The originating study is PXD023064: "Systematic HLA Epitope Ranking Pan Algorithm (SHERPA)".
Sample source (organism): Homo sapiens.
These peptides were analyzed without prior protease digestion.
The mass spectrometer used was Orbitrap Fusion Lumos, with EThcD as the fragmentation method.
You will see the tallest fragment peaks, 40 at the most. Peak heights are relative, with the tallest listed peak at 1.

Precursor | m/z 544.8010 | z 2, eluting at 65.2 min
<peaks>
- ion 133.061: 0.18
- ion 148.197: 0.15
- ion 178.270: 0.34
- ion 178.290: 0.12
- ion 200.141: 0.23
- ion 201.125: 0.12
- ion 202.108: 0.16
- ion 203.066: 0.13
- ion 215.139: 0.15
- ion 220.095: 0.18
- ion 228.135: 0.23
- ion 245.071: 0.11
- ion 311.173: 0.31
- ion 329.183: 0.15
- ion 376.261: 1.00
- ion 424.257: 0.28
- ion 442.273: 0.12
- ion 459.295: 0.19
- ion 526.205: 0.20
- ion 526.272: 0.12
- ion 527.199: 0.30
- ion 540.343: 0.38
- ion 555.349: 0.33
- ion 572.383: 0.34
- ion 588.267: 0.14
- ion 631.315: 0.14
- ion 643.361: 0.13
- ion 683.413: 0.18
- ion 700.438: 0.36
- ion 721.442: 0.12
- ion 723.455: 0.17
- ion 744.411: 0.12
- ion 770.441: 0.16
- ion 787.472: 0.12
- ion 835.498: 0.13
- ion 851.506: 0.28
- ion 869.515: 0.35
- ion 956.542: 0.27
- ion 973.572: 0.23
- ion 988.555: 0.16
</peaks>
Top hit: NITLLQSVSN
Certainty: 99%
Alternatives: none
Modified residues: none
Calculated mass: 1087.5873 Da
Error: +0.1 ppm
Intensity explained: 57%
Cleavages seen: 8 of 9
Source protein: Small nuclear ribonucleoprotein E (SNRPE, P62304)
Organism: Homo sapiens
Measured neutral mass: 1087.587 Da
Order taken from the database: N1-I2
Explained peaks: y1 at 133.061, a2 at 200.141, y2-NH3 at 203.066, internal IT at 215.139, y2 at 220.095, b2 at 228.135, b3-H2O at 311.173, b3 at 329.183, b4-H2O at 424.257, b4 at 442.273, c4 at 459.295, b5 at 555.349, c5 at 572.383, z6 at 631.315, b6 at 683.413, c6 at 700.438, z7 at 744.411, b7 at 770.441, c7 at 787.472, b8-H2O at 851.506, b8 at 869.515, b9 at 956.542, c9 at 973.572